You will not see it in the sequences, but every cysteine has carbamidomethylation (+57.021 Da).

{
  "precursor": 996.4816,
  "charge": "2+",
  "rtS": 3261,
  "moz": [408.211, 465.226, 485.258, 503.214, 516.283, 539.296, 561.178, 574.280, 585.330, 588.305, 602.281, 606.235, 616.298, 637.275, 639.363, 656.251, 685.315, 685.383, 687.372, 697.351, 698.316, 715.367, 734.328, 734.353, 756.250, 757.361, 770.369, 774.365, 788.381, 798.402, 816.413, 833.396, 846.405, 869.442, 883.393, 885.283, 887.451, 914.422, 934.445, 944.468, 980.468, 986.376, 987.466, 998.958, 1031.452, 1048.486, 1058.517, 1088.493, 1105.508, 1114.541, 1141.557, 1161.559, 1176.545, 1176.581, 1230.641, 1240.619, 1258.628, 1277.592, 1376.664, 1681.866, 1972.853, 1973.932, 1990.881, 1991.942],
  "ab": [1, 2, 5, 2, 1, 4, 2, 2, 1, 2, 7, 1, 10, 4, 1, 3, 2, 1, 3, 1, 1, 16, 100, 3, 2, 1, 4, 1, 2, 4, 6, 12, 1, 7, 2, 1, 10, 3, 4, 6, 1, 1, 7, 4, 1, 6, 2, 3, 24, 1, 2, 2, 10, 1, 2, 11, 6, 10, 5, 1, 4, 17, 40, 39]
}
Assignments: {"408.21": "y4", "465.23": "y5", "485.26": "b4", "503.21": "internal LEEM", "588.31": "a5", "616.30": "b5", "637.28": "y7", "687.37": "a6", "697.35": "b6-H2O", "715.37": "b6", "734.33": "y8", "798.40": "b7-H2O", "816.41": "b7", "833.40": "y9", "869.44": "b8-H2O", "883.39": "y18++", "887.45": "b8", "934.45": "y10", "944.47": "b9", "987.47": "precursor-H2O++", "1031.45": "y11-NH3", "1048.49": "y11", "1058.52": "b10", "1105.51": "y12", "1141.56": "b11-H2O", "1176.55": "y13", "1230.64": "a12", "1240.62": "b12-H2O", "1258.63": "b12", "1277.59": "y14", "1376.66": "y15", "1991.94": "precursor"}
Peptide candidates:
* ILEEMVTAGNTVPGDGSSSK (99%)
PTMs: none | Formula: C82H138N22O33S | Bonds covered: 13 of 19 | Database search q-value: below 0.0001 | Protein: Fibronectin (LOC113044581, A0A6P6JME4) | Residues whose order the peaks leave open: G14-D15, S17-K20

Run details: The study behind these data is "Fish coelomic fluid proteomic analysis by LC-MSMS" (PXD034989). Protease: trypsin. Acquisition instrument: timsTOF Pro.